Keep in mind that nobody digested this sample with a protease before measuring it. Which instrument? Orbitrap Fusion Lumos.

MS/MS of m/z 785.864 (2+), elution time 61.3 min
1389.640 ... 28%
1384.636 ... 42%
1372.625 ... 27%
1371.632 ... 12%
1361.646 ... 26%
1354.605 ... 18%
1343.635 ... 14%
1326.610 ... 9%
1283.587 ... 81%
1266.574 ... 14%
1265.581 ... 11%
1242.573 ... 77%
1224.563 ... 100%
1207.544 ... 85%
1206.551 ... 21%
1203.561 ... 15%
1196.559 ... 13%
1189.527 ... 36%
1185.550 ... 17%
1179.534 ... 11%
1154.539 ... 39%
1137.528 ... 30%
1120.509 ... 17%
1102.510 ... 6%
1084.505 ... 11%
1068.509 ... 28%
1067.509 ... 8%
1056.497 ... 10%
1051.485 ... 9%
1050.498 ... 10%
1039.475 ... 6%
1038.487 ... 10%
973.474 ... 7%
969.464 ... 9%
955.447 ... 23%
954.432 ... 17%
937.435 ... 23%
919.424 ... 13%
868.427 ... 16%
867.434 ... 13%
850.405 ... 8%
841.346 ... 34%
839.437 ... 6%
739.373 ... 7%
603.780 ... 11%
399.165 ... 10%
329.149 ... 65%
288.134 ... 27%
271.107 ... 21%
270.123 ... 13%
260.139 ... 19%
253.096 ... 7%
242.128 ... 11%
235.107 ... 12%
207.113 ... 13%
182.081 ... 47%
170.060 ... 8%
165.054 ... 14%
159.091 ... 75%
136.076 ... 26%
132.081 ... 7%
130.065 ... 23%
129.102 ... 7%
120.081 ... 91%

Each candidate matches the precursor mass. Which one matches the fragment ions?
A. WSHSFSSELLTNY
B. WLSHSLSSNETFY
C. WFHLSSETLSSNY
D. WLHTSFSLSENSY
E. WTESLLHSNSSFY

Option: E; peptide: WTESLLHSNSSFY. The matched b and y ions number 3 for A, 5 for B, 3 for C, 3 for D and 13 for E.

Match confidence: 99%
Annotated peaks: b11-H2O (1224.563), imm(F) (120.081), y11 (1283.587), b11 (1242.573), imm(W) (159.091), y2 (329.149), y1 (182.081), y12 (1384.636), y10 (1154.539), y7 (841.346), b10-H2O (1137.528), b9 (1068.509), b12 (1389.640), b12-NH3 (1372.625), b2 (288.134), imm(Y) (136.076), a12 (1361.646), a2 (260.139), y8 (954.432), y11-H2O 13C (1266.574), b7 (867.434), internal-SF-CO (207.113), b2-H2O (270.123), internal-SF (235.107), b12-H2O (1371.632), y11-H2O (1265.581), b3-H2O (399.165), b9-H2O (1050.498), b9-NH3 (1051.485), y9 (1067.509), a7 (839.437)